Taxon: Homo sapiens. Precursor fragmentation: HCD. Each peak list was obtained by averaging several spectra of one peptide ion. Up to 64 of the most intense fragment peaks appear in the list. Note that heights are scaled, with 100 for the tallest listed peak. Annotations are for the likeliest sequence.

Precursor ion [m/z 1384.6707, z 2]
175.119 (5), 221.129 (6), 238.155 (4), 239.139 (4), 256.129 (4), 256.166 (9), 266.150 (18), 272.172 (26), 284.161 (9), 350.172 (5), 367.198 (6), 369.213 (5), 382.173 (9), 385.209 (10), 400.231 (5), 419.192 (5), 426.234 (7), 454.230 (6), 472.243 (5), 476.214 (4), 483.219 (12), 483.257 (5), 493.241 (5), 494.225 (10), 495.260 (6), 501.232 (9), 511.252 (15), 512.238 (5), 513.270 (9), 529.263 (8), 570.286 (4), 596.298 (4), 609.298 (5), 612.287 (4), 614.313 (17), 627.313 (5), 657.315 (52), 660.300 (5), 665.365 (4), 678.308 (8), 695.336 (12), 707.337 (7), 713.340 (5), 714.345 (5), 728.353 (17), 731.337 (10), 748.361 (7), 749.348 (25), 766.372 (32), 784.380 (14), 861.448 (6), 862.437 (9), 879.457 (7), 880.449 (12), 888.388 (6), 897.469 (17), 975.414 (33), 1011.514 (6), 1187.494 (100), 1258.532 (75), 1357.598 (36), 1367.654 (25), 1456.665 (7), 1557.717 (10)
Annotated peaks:
y1+ 175.119
internal-PSA 256.129
a2+ 256.166
b2-H2O+ 266.150
y2+ 272.172
b2+ 284.161
b3-H2O+ 367.198
internal-PSAI 369.213
b3+ 385.209
y3+ 400.231
internal-PSAIG 426.234
b4-H2O+ 454.230
b4+ 472.243
internal-PSAIGG 483.257
b5-H2O+ 511.252
b5-NH3+ 512.238
b5+ 529.263
y5+ 657.315
b7-H2O+ 695.336
y6+ 728.353
b8-H2O+ 766.372
b8+ 784.380
b9-H2O+ 879.457
b9-NH3+ 880.449
y7+ 888.388
b9+ 897.469
y8+ 975.414
b11+ 1011.514
y10+ 1187.494
y11+ 1258.532
y12+ 1357.598
y13+ 1456.665
y14+ 1557.717
Peptide call: (ac)-QITSGPSAIGGSITVVAPDSC(cam)APC(cam)QPR (0.99)
Modified residues: acetylation on the N-terminus, carbamidomethylation on C21 and carbamidomethylation on C24
Chemical formula: C115H190N34O41S2
Monoisotopic mass: 2767.3269 Da
Share of listed intensity explained: 70%